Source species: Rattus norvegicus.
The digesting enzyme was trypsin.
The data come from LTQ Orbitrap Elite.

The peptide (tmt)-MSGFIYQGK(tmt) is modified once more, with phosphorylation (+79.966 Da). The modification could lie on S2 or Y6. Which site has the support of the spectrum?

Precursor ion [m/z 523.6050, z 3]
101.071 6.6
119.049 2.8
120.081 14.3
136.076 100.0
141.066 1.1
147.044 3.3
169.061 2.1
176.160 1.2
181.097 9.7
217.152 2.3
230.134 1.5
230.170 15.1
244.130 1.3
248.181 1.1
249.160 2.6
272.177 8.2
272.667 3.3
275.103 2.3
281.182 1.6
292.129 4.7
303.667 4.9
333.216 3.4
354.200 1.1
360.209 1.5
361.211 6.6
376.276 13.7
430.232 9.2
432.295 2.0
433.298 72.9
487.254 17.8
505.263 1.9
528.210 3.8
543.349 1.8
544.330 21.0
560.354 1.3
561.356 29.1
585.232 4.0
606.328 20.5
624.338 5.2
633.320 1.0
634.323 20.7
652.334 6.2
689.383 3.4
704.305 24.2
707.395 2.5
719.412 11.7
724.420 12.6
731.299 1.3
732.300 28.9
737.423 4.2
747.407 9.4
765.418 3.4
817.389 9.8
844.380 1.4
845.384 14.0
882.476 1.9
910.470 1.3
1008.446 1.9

Site assignment: S2 ((tmt)-MS(ph)GFIYQGK(tmt)). y(4) at 724.420, b(4) at 732.300 and b(5) at 845.384 can be explained by S2 but not by Y6.

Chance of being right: 99%
Annotated peaks: 376.276 y(1) +K(tmt) | 433.298 y(2) +G | 217.152 y(2)++ | 561.356 y(3) +Q | 281.182 y(3)++ | 724.420 y(4) +Y | 361.211 b(1) +(tmt)-M | 528.210 b(2) +S(ph) | 585.232 b(3) +G | 732.300 b(4) +F | 845.384 b(5) +I | 1008.446 b(6) +Y | 543.349 y(3)-H2O | 544.330 y(3)-NH3 | 272.667 y(3)-NH3++ | 707.395 y(4)-NH3 | 354.200 y(4)-NH3++ | 430.232 b(2)-H3PO4 | 487.254 b(3)-H3PO4 | 634.323 b(4)-H3PO4 | 747.407 b(5)-H3PO4 | 910.470 b(6)-H3PO4 | 333.216 a(1) | 704.305 a(4) | 817.389 a(5) | 292.129 internal-YQ | 101.071 immonium Q | 120.081 immonium F | 136.076 immonium Y | 230.170 whole tag